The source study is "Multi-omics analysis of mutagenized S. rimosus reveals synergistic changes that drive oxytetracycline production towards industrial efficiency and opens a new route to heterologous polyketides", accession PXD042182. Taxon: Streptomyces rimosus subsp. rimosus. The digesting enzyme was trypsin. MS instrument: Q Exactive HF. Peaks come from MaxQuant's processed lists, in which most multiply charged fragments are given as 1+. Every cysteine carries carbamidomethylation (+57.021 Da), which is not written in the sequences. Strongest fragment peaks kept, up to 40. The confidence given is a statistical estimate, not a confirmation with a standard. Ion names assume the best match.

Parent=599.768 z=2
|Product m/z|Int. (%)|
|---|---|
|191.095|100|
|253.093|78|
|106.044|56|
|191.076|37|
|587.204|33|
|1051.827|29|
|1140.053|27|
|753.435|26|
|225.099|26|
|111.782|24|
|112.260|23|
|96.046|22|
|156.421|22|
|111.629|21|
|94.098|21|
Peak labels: {"a2": 225.099, "b2": 253.093}
Peptide candidates: {"DHTTVM[+15.9949]HADR": "60%"}
Observed mass: 1197.521 Da